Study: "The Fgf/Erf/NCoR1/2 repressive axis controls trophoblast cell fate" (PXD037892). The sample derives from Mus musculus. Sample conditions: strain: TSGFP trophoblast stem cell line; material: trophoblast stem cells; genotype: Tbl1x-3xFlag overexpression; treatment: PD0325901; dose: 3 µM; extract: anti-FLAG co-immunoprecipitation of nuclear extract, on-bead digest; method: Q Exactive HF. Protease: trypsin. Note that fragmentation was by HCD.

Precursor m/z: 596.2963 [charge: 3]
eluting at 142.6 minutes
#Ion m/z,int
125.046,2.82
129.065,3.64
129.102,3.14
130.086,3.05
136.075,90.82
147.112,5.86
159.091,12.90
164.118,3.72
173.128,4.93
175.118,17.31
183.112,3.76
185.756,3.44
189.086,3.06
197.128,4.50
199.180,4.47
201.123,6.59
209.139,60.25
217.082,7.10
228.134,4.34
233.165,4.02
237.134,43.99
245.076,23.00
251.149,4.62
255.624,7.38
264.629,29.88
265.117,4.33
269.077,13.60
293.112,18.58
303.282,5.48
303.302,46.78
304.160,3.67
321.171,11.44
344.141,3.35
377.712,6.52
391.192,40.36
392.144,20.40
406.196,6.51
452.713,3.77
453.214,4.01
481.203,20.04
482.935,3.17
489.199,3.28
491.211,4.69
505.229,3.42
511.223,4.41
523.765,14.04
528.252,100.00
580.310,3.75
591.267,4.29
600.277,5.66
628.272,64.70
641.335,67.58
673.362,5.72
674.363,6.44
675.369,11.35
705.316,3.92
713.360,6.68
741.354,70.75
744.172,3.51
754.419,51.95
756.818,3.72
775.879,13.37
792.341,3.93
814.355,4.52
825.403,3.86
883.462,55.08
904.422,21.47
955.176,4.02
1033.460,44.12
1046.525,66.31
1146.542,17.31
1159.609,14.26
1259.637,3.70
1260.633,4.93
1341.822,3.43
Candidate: HVDEFIYELLHSER (confidence 99%)
Modifications: none; Elemental formula: C81H119N21O25; Monoisotopic mass: 1785.8686 Da; Precursor error: -0.9 ppm; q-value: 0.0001; Order taken from the database: D3-E4
Fragment ions: {"y_1+ +R": 175.118, "y_2+ +E": 304.160, "y_3+ +S": 391.192, "y_4+ +H": 528.252, "y_4++": 264.629, "y_5+ +L": 641.335, "y_5++": 321.171, "y_6+ +L": 754.419, "y_6++": 377.712, "y_7+ +E": 883.462, "y_8+ +Y": 1046.525, "y_8++": 523.765, "y_9+ +I": 1159.609, "y_9++": 580.310, "y_12++ +DEF": 775.879, "y_13++ +V": 825.403, "b_2+ +HV": 237.134, "b_4+ +DE": 481.203, "b_5+ +F": 628.272, "b_6+ +I": 741.354, "b_7+ +Y": 904.422, "b_7++": 452.713, "b_8+ +E": 1033.460, "b_9+ +L": 1146.542, "b_10+ +L": 1259.637, "y_4-NH3+": 511.223, "y_4-H2O++": 255.624, "a_2+": 209.139, "a_5+": 600.277, "a_6+": 713.360, "int SE-CO": 189.086, "int SE": 217.082, "int DE": 245.076, "int LH": 251.149, "int YE-CO": 265.117, "int YE": 293.112, "int DEF": 392.144, "int IYE": 406.196, "int VDEF": 491.211, "int DEFI": 505.229, "imm. Y": 136.075, "b_7++ isotope": 453.214, "b_10+ isotope": 1260.633}